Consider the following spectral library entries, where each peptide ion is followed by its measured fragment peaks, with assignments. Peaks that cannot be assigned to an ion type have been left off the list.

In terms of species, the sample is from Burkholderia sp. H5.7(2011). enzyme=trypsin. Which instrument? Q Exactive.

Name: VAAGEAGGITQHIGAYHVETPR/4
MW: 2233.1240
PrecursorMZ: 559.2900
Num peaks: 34
159.077 15 internal GE-28
171.113 100 b2
173.093 11 internal EA-28
187.072 44 internal GE
201.089 13 internal EA
228.134 10 internal GGI
242.150 13 b3
258.109 47 internal AGE
272.173 21 y2
329.145 12 internal AAGE
367.173 16 internal TQH
369.699 21 y6^2
373.221 19 y3
502.263 33 y4
503.591 12 y13^3
515.261 15 y9^2
571.802 17 y10^2
579.301 30 y16^3
601.331 43 y5
602.980 35 y17^3
640.331 61 y11^2
695.358 10 y12-18^2
695.850 18 y12-17^2
738.393 23 y6
754.884 48 y13^2
811.423 13 y14^2
839.940 20 y15^2
868.450 61 y16^2
901.447 16 y7
903.967 51 y17^2
996.996 15 y19^2
1029.514 92 y9
1142.597 38 y10
1279.660 22 y11
Match probability: 99%

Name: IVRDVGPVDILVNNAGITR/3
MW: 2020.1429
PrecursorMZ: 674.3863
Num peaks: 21
155.082 5 internal GP
175.119 18 y1
185.165 31 a2
186.088 5 internal NA
213.161 18 b2
229.094 5 internal NN
242.151 5 internal AGI
276.167 14 y2
425.240 6 internal PVDI
446.273 31 y4
517.309 22 y5
614.325 5 y6-17
631.355 26 y6
640.370 18 b6
728.368 17 y7-17
745.397 100 y7
827.442 14 y8-17
844.466 81 y8
940.518 7 y9-17
957.555 34 y9
1064.599 11 b10
Match probability: 99%

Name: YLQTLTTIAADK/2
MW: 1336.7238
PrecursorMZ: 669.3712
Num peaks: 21
101.071 38 imm. Q
129.102 7 y1-18
130.087 5 y1-17
136.075 85 imm. Y
147.112 7 y1
249.159 100 a2
262.140 8 y2
277.155 24 b2
333.177 10 y3
404.212 34 y4
517.297 7 y5
522.289 34 y10-18^2
618.344 9 y6
701.389 9 y7-18
719.395 46 y7
832.467 28 y8
933.523 52 y9
934.511 19 b8
1043.576 10 y10-18
1044.553 22 y10-17
1061.579 33 y10
Match probability: 99%

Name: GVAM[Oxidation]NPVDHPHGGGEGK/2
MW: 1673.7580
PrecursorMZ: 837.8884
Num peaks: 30
129.103 39 a2
157.098 29 b2
204.135 21 y2
219.080 24 internal AM[Oxidation]
228.135 64 b3
262.087 20 internal M[Oxidation]N
311.173 8 b4-64
333.122 24 internal AM[Oxidation]N
375.169 15 b4
425.215 16 b5-64
426.202 8 internal NPVD
447.218 14 y5
472.188 18 b5-17
489.215 18 b5
504.242 54 y6
593.781 21 y12^2
641.296 36 y7
643.294 6 b13^2
738.354 100 y8
805.887 9 prec-64^2
829.382 22 prec-17^2
829.881 37 prec-17^2 iso1
857.393 26 y9-18
875.413 37 y9
937.419 15 b9
990.434 24 y10
1186.563 59 y12
1283.578 8 y13-17
1284.574 8 y13-17 iso1
1300.603 6 y13
Match probability: 99%